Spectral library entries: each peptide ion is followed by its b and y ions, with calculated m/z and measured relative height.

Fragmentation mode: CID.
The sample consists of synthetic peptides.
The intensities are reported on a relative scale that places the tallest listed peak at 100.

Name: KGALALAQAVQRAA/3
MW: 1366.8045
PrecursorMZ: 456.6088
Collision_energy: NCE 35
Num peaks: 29
161.092 4 y2
185.626 4 b4^2
223.130 4 y4^2
272.664 26 y5^2
308.182 15 y6^2
313.205 32 b7^2
317.193 26 y3
370.245 8 b4
372.212 21 y7^2
377.235 37 b8^2
407.730 11 y8^2
412.753 89 b9^2
441.282 18 b5
445.252 100 y4
462.287 14 b10^2
499.791 3 y10^2
526.317 18 b11^2
544.320 62 y5
554.366 25 b6
556.333 3 y11^2
591.851 4 y12^2
604.367 85 b12^2
615.357 51 y6
625.403 22 b7
639.886 88 b13^2
743.416 5 y7
753.462 22 b8
824.499 33 b9
923.567 3 b10

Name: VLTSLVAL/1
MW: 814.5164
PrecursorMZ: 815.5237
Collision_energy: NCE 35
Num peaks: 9
302.207 2 y3
314.207 1 b3
401.239 7 b4
415.292 5 y4
502.324 2 y5
514.324 40 b5
603.371 6 y6
613.392 100 b6
684.429 94 b7

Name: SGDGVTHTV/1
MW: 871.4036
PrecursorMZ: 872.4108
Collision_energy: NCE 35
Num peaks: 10
356.193 16 y3
416.178 2 b5
457.241 19 y4
517.225 3 b6
556.309 1 y5
613.330 29 y6
654.284 72 b7
728.357 5 y7
755.332 100 b8
785.379 2 y8

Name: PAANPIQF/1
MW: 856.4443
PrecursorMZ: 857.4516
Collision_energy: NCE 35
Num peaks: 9
294.145 10 y2
354.177 32 b4
407.229 2 y3
451.230 9 b5
504.282 65 y4
564.314 32 b6
618.325 17 y5
689.362 5 y6
692.373 100 b7

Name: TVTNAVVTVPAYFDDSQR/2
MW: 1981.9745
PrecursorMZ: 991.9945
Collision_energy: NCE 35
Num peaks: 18
487.251 1 b5
586.320 4 b6
649.804 1 y11^2
685.388 5 b7
767.332 3 y6
784.391 3 y14^2
786.436 4 b8
885.504 10 b9
891.936 3 y16^2
930.395 4 y7
982.557 20 b10
1098.485 100 y9
1197.553 14 y10
1216.657 1 b12
1298.601 24 y11
1397.670 19 y12
1496.738 4 y13
1593.780 2 b15

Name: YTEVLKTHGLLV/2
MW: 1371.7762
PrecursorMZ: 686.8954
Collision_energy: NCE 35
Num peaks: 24
231.170 12 y2
265.118 15 b2
394.161 20 b3
401.276 2 y4
440.784 2 y8^2
490.319 4 y9^2
493.229 24 b4
515.272 5 b9^2
538.335 12 y5
554.840 22 y10^2
571.814 41 b10^2
605.364 11 y11^2
606.313 25 b5
628.356 100 b11^2
639.382 15 y6
734.408 2 b6
767.477 40 y7
835.456 6 b7
880.561 45 y8
972.515 14 b8
979.630 21 y9
1029.536 4 b9
1108.672 14 y10
1142.620 20 b10

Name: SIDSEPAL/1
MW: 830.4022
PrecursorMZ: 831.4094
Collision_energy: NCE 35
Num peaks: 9
300.192 100 y3
316.150 11 b3
403.182 3 b4
429.234 4 y4
516.266 4 y5
532.225 70 b5
629.278 6 b6
631.293 11 y6
700.315 39 b7

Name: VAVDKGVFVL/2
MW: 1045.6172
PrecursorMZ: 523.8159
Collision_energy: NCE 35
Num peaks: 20
171.113 10 b2
231.170 14 y2
270.181 5 b3
378.239 14 y3
385.208 5 b4
389.229 1 y7^2
408.734 16 b8^2
438.763 13 y8^2
458.269 100 b9^2
474.282 5 y9^2
477.307 3 y4
513.303 13 b5
570.325 3 b6
662.424 7 y6
669.393 32 b7
777.451 23 y7
816.461 64 b8
876.519 53 y8
915.530 44 b9
947.556 5 y9

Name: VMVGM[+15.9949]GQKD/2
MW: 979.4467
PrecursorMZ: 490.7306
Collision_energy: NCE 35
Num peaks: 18
231.116 41 b2
262.140 9 y2
297.631 2 y5^2
330.185 12 b3
375.676 31 y7^2
387.206 1 b4
390.198 4 y3
424.212 10 b8^2
441.196 10 y8^2
447.220 7 y4
534.241 7 b5
591.263 2 b6
594.255 3 y5
651.277 46 y6
719.321 19 b7
750.345 100 y7
847.416 1 b8
881.386 5 y8

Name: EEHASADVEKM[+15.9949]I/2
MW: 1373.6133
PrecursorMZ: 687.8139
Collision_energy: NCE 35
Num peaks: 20
279.137 33 y2
396.151 15 b3
407.232 26 y3
467.188 22 b4
484.701 4 b9^2
536.275 26 y4
554.221 7 b5
558.771 100 y10^2
622.267 59 b11^2
623.293 19 y11^2
625.258 11 b6
635.343 37 y5
740.285 22 b7
750.370 19 y6
821.407 33 y7
839.353 22 b8
908.439 48 y8
968.396 30 b9
979.477 26 y9
1096.491 56 b10

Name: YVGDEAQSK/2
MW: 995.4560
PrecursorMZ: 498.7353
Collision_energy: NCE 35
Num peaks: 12
234.145 1 y2
263.139 20 b2
362.203 1 y3
417.204 2 y8^2
433.241 3 y4
435.187 3 b4
562.283 4 y5
564.230 1 b5
677.310 2 y6
734.332 100 y7
763.326 1 b7
833.400 3 y8

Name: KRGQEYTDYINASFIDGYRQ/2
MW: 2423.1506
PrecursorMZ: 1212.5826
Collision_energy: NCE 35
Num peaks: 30
470.283 1 b4
523.262 76 y4
599.326 6 b5
638.289 2 y5
751.373 1 y6
762.389 2 b6
863.437 2 b7
898.442 3 y7
951.455 2 b16^2
978.464 100 b8
979.966 43 b17^2
985.474 4 y8
1041.974 2 y17^2
1056.511 5 y9
1139.548 29 b19^2
1141.527 4 b9
1148.535 35 y19^2
1170.554 5 y10
1254.611 3 b10
1283.638 4 y11
1368.654 4 b11
1439.691 3 b12
1446.701 77 y12
1526.723 2 b13
1561.728 2 y13
1662.776 2 y14
1673.792 1 b14
1786.876 2 b15
1825.839 6 y15
1901.903 65 b16

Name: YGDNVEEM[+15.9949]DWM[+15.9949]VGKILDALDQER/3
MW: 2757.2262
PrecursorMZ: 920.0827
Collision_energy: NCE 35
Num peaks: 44
304.162 1 y2
336.119 2 b3
432.220 13 y3
450.162 4 b4
547.247 11 y4
549.230 12 b5
600.833 3 y10^2
629.344 17 y11^2
660.331 14 y5
678.273 4 b6
678.878 9 y12^2
731.368 35 y6
752.395 11 y13^2
807.316 6 b7
845.435 28 y14^2
846.395 47 y7
900.384 15 b15^2
902.949 14 y15^2
954.351 2 b8
956.926 6 b16^2
959.479 33 y8
976.466 22 y16^2
1014.440 17 b17^2
1040.988 34 y17^2
1049.958 3 b18^2
1069.378 7 b9
1072.563 19 y9
1105.509 100 y18^2
1106.500 48 b19^2
1155.043 21 y19^2
1164.014 8 b20^2
1200.658 1 y10
1212.064 11 y20^2
1228.043 1 b21^2
1255.457 2 b10
1257.680 5 y11
1269.578 6 y21^2
1292.565 2 b22^2
1298.089 5 y22^2
1356.748 1 y12
1402.493 3 b11
1501.561 6 b12
1503.784 2 y13
1558.583 2 b13

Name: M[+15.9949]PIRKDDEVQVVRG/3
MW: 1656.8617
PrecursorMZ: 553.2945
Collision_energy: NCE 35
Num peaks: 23
215.642 6 y4^2
232.140 12 y2
245.095 6 b2
331.209 41 y3
358.180 12 b3
379.205 29 b6^2
430.277 100 y4
436.718 71 b7^2
501.240 65 b8^2
514.281 6 b4
558.336 94 y5
614.803 29 b10^2
642.376 6 b5
650.852 12 y11^2
657.404 59 y6
664.337 24 b11^2
707.394 24 y12^2
713.872 6 b12^2
755.920 76 y13^2
757.403 24 b6
786.447 59 y7
872.429 12 b7
901.474 24 y8